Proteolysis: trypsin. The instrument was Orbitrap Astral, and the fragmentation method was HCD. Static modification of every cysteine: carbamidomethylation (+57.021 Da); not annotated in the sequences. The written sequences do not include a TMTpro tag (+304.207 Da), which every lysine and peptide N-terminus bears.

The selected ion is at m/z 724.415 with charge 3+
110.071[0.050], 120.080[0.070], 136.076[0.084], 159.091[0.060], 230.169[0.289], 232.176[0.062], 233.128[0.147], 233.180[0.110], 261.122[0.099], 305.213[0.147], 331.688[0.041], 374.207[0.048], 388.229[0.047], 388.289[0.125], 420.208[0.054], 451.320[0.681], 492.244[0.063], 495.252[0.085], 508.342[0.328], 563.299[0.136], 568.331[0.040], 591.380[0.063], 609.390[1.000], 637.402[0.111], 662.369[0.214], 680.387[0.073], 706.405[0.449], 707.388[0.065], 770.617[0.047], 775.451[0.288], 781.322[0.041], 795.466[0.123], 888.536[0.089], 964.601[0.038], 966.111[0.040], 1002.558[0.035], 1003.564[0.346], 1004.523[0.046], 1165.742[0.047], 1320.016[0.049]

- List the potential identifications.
  EEVLLDPYIASWK
Reliability: 0.99

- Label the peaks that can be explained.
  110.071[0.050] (?), 120.080[0.070] (?), 136.076[0.084] (imm(Y)), 159.091[0.060] (imm(W)), 230.169[0.289] (?), 232.176[0.062] (?), 233.128[0.147] (?), 233.180[0.110] (?), 261.122[0.099] (?), 305.213[0.147] (tag ion), 331.688[0.041] (?), 374.207[0.048] (internal PYI), 388.229[0.047] (?), 388.289[0.125] (?), 420.208[0.054] (?), 451.320[0.681] (y1), 492.244[0.063] (?), 495.252[0.085] (?), 508.342[0.328] (?), 563.299[0.136] (b2), 568.331[0.040] (?), 591.380[0.063] (?), 609.390[1.000] (?), 637.402[0.111] (y2), 662.369[0.214] (b3), 680.387[0.073] (?), 706.405[0.449] (?), 707.388[0.065] (?), 770.617[0.047] (?), 775.451[0.288] (b4), 781.322[0.041] (?), 795.466[0.123] (y4), 888.536[0.089] (b5), 964.601[0.038] (?), 966.111[0.040] (?), 1002.558[0.035] (?), 1003.564[0.346] (b6), 1004.523[0.046] (?), 1165.742[0.047] (?), 1320.016[0.049] (?)

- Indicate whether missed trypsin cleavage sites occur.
  No missed sites.